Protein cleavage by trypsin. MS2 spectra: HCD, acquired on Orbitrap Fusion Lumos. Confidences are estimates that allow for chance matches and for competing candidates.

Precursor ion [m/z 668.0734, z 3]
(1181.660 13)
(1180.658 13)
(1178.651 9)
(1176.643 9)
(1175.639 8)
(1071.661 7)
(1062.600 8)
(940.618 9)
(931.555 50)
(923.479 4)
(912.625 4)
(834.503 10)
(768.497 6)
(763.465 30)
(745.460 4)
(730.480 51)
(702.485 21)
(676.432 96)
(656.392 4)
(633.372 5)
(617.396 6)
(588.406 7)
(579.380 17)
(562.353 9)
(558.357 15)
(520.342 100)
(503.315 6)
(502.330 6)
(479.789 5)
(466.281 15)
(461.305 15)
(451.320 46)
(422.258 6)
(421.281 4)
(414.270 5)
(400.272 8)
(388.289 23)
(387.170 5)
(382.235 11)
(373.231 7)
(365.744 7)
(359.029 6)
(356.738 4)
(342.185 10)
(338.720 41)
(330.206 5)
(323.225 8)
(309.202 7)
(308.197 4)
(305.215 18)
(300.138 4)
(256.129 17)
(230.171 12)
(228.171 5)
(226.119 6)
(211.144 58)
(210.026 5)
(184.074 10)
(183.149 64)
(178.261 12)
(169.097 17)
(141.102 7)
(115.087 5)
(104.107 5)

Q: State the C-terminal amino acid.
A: K, that is, lysine.

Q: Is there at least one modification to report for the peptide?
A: Yes, report a TMTpro tag on K2 and a TMTpro tag on K13.

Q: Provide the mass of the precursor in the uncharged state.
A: It comes to 2001.198 Da, via (m/z − 1.00728) × 3.

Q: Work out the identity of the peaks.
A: 141.10: int PA-CO | 169.10: int PA | 183.15: int PI-CO | 211.14: int PI | 226.12: int PQ | 256.13: int PAS | 300.14: int MPA | 305.22: cleaved tag | 308.20: int PIP | 309.20: b3++ | 330.21: y3-NH3++ | 338.72: y3++ | 342.19: int PIM | 356.74: b4-H2O++ | 365.74: b4++ | 373.23: y4-H2O++ | 382.24: y4++ | 387.17: int MPAS | 414.27: b5++ | 421.28: int PIPI | 451.32: y1 | 466.28: y6++ | 502.33: b2-H2O | 503.32: b2-NH3 | 520.34: b2 | 562.35: y2-NH3 | 579.38: y2 | 617.40: b3 | 676.43: y3 | 702.49: a4 | 730.48: b4 | 745.46: y4-H2O | 763.47: y4 | 834.50: y5 | 912.63: a6 | 931.56: y6 | 940.62: b6 | 1062.60: y7 | 1071.66: b7

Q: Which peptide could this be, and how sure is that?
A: SK(tmtpro)PIPIMPASPQK(tmtpro) 99%

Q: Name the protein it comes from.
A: Dynamin-1-like protein (Dnm1l, Q8K1M6), residues 607 to 619.

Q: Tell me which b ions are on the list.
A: b2, b3, b4, b5, b6 and b7.

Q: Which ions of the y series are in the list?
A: y1, y2, y3, y4, y5, y6 and y7.

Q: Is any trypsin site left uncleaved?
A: None.